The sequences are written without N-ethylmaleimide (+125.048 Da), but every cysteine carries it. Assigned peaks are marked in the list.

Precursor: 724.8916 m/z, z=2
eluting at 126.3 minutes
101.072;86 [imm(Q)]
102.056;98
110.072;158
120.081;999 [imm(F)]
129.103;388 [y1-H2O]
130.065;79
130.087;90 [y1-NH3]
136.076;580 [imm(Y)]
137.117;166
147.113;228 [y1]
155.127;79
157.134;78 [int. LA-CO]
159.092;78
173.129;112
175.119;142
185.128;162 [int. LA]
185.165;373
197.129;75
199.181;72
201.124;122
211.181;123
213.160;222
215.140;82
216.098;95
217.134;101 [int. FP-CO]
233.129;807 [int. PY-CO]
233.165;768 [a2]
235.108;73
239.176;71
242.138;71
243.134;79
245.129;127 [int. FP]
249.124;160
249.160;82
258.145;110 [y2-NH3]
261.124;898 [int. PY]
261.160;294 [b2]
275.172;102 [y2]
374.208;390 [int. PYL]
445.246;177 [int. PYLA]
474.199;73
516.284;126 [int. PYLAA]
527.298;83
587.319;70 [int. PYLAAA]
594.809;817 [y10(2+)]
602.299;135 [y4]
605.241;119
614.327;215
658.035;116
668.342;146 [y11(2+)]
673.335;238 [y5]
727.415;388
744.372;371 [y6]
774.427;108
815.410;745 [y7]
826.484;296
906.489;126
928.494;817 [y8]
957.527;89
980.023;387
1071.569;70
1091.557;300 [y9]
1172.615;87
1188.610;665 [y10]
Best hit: IFPYLAAACVQK
Estimated confidence: 0.90
Modifications: only the fixed ones
Chemical formula: C69H105N15O17S
Calculated mass: 1447.7534 Da
Precursor error: +10.5 ppm
Cleavages seen: 10 of 11
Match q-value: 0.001
Precursor neutral mass: 1447.769 Da
Residues whose order the peaks leave open: C9-V10

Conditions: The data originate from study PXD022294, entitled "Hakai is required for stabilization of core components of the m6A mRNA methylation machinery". Sample source (organism): Drosophila melanogaster. Proteolysis was carried out with trypsin. Spectra were acquired by HCD fragmentation; the instrument was Q Exactive Plus.